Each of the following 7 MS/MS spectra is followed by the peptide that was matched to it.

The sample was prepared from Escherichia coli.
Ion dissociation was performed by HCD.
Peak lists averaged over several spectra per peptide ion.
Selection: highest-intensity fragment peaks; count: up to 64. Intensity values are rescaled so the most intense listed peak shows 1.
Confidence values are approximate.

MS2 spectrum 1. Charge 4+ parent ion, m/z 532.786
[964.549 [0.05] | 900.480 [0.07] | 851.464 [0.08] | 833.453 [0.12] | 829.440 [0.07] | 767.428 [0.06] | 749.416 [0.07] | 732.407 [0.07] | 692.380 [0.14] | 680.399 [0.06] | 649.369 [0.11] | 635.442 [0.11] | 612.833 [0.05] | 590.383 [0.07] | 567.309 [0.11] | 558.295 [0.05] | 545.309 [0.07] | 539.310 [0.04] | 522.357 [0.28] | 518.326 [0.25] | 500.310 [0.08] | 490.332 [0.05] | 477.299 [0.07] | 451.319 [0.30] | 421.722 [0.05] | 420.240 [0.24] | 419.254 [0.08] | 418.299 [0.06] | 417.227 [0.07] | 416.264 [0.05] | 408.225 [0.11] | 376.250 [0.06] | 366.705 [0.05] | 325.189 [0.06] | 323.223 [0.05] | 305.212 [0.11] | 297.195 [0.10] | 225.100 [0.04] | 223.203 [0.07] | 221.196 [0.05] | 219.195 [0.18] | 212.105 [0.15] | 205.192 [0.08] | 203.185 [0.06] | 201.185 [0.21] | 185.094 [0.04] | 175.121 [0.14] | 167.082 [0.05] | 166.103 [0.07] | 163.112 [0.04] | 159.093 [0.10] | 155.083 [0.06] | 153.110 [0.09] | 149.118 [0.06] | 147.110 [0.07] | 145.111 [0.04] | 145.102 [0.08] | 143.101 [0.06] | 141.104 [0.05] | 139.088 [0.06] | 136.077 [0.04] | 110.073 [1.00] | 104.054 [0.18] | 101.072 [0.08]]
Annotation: imm. H = 110.073 | b1 = 420.240 | int. PGG = 212.105 | y5 = 692.380 | y1 = 175.121 | cleaved tag = 305.212 | b2 = 567.309 | imm. Q = 101.072 | y4 = 545.309 | y6 = 829.440 | y7 = 900.480 | b4-18 = 749.416 | b4 = 767.428 | b3 = 680.399 | int. PGGI = 325.189 | b8^2 = 558.295 | y3 = 416.264 | y11^2 = 612.833 | a2 = 539.310
Candidate sequences: {"(itraq8)-DFLSHPGGIAHFEQLR": "almost certain, 99%"}
Intensity explained: 39%
Residues the ladder does not order: P6-G8, Q14-L15

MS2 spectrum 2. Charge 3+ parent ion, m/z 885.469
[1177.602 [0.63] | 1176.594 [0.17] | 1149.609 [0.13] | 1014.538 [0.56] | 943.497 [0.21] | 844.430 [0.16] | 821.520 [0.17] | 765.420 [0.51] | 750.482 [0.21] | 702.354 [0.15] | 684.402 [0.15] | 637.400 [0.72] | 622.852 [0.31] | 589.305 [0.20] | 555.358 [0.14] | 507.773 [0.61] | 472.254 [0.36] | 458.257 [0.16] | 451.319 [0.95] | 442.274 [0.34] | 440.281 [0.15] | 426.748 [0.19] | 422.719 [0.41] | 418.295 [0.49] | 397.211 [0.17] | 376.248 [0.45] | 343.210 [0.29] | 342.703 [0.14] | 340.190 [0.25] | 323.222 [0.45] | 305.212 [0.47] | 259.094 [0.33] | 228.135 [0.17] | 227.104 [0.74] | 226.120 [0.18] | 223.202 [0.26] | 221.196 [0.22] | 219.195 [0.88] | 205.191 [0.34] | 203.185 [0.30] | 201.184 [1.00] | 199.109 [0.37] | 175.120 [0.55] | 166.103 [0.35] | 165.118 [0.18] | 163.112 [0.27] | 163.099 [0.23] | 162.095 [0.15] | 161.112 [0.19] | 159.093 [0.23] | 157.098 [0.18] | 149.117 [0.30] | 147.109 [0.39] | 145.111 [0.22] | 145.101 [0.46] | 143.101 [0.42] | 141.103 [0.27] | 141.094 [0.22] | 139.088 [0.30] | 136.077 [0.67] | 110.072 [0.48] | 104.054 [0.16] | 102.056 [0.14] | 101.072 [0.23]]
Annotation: y1 = 451.319 | y2 = 637.400 | imm. Y = 136.077 | b7 = 1177.602 | b6^2 = 507.773 | b6 = 1014.538 | imm. H = 110.072 | cleaved tag = 305.212 | b4^2 = 422.719 | b5^2 = 472.254 | b1 = 442.274 | int. PEL = 340.190 | imm. W = 159.093 | b5 = 943.497 | y3 = 750.482 | b7^2 = 589.305 | int. PELG = 397.211 | y4 = 821.520 | b4 = 844.430 | imm. M = 104.054 | b3 = 684.402 | b9^2 = 702.354 | b3^2 = 342.703 | imm. E = 102.056 | b2 = 555.358 | a7 = 1149.609
Candidate sequences: {"(itraq8)-HLEC(cam)VAYPELGMEAIWK(itraq8)": "almost certain, 99%"}
Intensity explained: 41%
Residues the ladder does not order: P8-E9, L10-E13

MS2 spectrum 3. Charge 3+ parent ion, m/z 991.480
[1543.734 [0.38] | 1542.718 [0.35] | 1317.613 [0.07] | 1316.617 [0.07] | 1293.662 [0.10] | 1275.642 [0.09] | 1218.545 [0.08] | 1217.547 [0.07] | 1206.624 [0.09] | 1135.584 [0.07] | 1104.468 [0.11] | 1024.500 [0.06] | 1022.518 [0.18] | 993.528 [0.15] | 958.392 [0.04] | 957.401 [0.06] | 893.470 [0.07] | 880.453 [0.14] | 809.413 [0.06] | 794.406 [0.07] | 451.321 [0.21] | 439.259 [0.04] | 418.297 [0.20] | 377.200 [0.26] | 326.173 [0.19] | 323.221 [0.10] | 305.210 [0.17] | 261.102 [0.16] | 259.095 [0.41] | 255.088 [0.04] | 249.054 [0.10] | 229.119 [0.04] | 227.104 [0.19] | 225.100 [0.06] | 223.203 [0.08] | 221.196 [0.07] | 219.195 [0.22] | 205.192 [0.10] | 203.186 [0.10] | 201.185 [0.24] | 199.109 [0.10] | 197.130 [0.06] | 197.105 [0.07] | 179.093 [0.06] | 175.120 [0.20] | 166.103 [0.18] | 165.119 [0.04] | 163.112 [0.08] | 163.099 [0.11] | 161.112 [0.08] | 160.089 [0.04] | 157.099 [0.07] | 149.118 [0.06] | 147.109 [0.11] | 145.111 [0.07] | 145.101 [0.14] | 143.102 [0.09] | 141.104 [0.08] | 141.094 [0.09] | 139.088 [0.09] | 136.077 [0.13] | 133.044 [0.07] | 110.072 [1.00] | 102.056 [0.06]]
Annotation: imm. H = 110.072 | y13 M+1 = 1543.734 | y13 = 1542.718 | y3 = 377.200 | b1 = 418.297 | y1 = 175.120 | int. PEV = 326.173 | b6 = 1022.518 | cleaved tag = 305.210 | y9 = 1104.468 | b9 = 1293.662 | b9-18 = 1275.642 | b8 = 1206.624 | y10 M+1 = 1218.545 | b7 = 1135.584 | b4 = 794.406 | y10 = 1217.547 | b5 = 893.470 | imm. C(cam) = 133.044 | y11 M+1 = 1317.613 | y11 = 1316.617 | imm. E = 102.056 | y8 = 957.401 | int. PEVI = 439.259 | y8 M+1 = 958.392
Candidate sequences: {"(itraq8)-IDTC(cam)VEIASHPEVIFC(cam)TFGDAMR": "almost certain, 99%"}
Intensity explained: 49%
Residues the ladder does not order: D2-C4, P11-E12, C16-D20, A21-M22

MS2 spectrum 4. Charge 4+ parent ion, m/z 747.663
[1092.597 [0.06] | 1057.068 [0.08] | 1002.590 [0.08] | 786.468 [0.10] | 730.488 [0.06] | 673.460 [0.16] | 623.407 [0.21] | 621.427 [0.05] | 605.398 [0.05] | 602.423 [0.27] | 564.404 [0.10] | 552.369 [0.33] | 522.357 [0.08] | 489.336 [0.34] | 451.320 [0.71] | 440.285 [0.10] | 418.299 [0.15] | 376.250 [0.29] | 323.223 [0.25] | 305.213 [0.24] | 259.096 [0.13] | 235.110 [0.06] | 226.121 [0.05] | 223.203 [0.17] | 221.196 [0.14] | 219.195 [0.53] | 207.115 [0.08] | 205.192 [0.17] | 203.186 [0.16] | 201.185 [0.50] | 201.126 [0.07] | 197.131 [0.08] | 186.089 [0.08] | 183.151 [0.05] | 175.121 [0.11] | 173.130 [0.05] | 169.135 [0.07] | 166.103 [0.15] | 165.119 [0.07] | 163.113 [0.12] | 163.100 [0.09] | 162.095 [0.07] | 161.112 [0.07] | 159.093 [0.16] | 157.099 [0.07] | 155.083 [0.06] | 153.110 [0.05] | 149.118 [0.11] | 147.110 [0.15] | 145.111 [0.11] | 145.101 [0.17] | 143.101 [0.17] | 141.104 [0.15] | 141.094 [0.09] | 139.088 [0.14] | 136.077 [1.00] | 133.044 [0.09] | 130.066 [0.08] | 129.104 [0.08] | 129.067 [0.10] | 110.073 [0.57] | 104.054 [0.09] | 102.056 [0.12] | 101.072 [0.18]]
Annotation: imm. Y = 136.077 | y1 = 451.320 | imm. H = 110.073 | b2 = 489.336 | y2 = 552.369 | b1 = 376.250 | b3 = 602.423 | cleaved tag = 305.213 | y3 = 623.407 | imm. Q = 101.072 | b4 = 673.460 | y4 = 786.468 | int. AG = 129.067 | b8 = 1002.590 | b18-18^2 = 1057.068 | int. GQ = 186.089 | int. AY-28 = 207.115 | int. IS = 201.126 | int. AY = 235.110 | b5 = 730.488 | b19-18^2 = 1092.597 | int. IS-28 = 173.130 | y3-18 = 605.398
Candidate sequences: {"(itraq8)-ALLAGQSGISLIDHFDTSAYATK(itraq8)": "highly likely, 90%"}
Intensity explained: 49%
Residues the ladder does not order: Q6-G8, I9-A19

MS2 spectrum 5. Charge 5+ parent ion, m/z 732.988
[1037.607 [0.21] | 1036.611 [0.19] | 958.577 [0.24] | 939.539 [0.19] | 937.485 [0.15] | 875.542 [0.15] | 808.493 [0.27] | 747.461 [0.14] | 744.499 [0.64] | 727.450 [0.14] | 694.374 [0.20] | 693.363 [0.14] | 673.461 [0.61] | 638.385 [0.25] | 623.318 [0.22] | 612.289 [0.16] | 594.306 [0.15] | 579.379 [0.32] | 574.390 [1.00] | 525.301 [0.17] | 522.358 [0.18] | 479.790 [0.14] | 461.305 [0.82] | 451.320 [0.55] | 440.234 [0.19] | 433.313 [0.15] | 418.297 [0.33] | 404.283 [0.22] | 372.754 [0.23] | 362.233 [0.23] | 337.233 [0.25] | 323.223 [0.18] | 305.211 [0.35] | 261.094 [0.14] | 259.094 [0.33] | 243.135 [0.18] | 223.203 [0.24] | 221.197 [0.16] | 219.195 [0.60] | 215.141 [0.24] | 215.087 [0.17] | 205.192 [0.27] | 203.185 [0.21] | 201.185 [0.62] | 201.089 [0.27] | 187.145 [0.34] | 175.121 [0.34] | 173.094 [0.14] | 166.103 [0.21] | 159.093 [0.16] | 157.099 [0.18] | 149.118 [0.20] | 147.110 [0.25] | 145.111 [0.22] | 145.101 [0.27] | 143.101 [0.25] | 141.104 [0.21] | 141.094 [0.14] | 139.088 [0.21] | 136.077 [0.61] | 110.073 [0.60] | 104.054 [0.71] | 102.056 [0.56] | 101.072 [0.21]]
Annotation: b3 = 574.390 | b2 = 461.305 | imm. M = 104.054 | b5 = 744.499 | b4 = 673.461 | imm. H = 110.073 | imm. E = 102.056 | cleaved tag = 305.211 | y1 = 175.121 | b7-18 = 958.577 | b1 = 362.233 | b15-18^2 = 1037.607 | y4 = 440.234 | y6 = 612.289 | a2 = 433.313 | b6 = 875.542
Candidate sequences: {"(itraq8)-GVIVAMTLEK(itraq8)AEAAVHDMLAGN(deam)AFGDAGHR": "highly likely, 90%"}
Intensity explained: 37%
Residues the ladder does not order: T7-F24, G25-D26, A27-H29

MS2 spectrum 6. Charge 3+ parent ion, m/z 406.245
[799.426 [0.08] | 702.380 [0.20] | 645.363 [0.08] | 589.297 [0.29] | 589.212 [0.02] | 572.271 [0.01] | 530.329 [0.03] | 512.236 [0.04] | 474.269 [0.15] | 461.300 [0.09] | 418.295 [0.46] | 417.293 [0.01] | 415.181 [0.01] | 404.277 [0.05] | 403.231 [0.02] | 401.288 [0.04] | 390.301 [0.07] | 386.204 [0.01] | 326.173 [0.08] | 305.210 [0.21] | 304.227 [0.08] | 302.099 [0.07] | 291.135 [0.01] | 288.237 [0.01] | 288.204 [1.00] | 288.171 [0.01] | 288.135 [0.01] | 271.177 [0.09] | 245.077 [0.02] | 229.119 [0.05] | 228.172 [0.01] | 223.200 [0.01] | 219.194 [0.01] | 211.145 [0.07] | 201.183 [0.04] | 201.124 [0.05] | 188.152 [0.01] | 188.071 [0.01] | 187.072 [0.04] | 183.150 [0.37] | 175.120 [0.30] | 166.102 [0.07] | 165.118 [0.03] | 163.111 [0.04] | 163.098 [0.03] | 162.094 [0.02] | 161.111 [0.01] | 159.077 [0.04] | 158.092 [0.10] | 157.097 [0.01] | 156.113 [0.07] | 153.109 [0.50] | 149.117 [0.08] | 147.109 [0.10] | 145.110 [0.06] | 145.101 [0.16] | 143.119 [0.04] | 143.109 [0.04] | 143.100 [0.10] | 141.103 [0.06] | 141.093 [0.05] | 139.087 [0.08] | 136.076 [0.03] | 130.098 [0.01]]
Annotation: y2 = 288.204 | b1 = 418.295 | int. PL-28 = 183.150 | y1 = 175.120 | y5 = 589.297 | cleaved tag = 305.210 | y6 = 702.380 | y4 = 474.269 | y1-17 = 158.092 | y2-17 = 271.177 | int. PLD = 326.173 | y7 = 799.426 | int. DAD = 302.099 | int. PL = 211.145 | a1 = 390.301 | int. LD-28 = 201.124 | int. LD = 229.119 | int. DA = 187.072 | int. PLDAD = 512.236 | int. DA-28 = 159.077 | y3 = 403.231 | int. LDAD = 415.181 | int. DA M+1 = 188.071 | y5-17 = 572.271 | y3-17 = 386.204
Candidate sequences: {"(itraq8)-IPLDADLR": "almost certain, 99%"}
Intensity explained: 64%
Residues the ladder does not order: none

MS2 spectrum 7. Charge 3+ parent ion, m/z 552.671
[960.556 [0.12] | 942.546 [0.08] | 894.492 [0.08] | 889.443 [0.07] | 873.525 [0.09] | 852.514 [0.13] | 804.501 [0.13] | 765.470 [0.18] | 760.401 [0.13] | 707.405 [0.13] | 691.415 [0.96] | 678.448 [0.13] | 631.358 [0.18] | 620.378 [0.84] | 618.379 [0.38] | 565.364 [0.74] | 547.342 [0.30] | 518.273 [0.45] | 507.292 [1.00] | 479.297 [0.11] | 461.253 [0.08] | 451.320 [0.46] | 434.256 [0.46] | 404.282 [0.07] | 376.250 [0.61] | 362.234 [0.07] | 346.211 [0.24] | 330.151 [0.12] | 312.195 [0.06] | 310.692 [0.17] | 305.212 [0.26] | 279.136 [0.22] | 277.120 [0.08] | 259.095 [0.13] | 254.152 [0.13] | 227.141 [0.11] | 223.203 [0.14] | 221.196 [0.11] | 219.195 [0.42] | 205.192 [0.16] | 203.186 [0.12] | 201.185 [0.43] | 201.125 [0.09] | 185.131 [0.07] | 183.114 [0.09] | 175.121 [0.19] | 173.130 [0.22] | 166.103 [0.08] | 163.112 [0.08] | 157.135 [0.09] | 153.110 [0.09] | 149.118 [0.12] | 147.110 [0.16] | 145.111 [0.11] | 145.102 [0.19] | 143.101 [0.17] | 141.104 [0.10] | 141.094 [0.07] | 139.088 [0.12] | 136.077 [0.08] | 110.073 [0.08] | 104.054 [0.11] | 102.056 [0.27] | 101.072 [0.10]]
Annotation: b2 = 507.292 | b4 = 691.415 | b3 = 620.378 | y2 = 565.364 | b1 = 376.250 | y1 = 451.320 | cleaved tag = 305.212 | y7^3 = 346.211 | int. LS-28 = 173.130 | y3 = 678.448 | b5 = 804.501 | y5 = 852.514 | b7-18 = 960.556 | a2 = 479.297 | imm. M = 104.054 | int. IA-28 = 157.135 | b6-18 = 873.525 | int. LS-18 = 183.114 | int. LS = 201.125 | int. IA = 185.131
Candidate sequences: {"(itraq8)-AMIALSSINK(itraq8)": "almost certain, 99%"}
Intensity explained: 48%
Residues the ladder does not order: none